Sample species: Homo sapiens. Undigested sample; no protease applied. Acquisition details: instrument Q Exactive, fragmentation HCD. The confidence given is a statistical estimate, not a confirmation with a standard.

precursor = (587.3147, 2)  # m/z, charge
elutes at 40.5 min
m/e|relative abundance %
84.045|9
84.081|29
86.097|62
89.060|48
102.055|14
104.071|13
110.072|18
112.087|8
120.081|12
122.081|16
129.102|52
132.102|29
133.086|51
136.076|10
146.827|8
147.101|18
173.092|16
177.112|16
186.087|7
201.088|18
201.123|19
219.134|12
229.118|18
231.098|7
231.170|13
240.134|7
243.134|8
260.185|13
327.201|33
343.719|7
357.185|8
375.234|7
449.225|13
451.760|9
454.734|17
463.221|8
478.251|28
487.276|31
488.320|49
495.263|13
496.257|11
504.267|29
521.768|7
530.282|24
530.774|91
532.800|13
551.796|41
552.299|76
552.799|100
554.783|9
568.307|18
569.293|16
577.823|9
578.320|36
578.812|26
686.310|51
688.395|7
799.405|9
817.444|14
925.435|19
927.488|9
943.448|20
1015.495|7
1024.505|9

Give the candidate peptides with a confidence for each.
AEREAEIRSL, confident

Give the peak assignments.
84.05 [E-H2O immonium], 86.10 [L/I immonium], 102.06 [E immonium], 112.09 [R-NH3 immonium], 132.10 [y1+], 173.09 [a2+], 201.09 [b2+], 201.12 [y2-H2O+], 219.13 [y2+], 357.19 [b3+], 375.23 [y3+], 478.25 [b8++], 487.28 [y8++], 488.32 [y4+], 521.77 [b9++], 551.80 [y9++], 686.31 [b6+], 688.40 [y6+], 799.41 [b7+], 817.44 [y7+], 1024.51 [b9-H2O+]

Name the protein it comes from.
HAUS augmin-like complex subunit 5 (HAUS5, O94927), residues 252 to 261.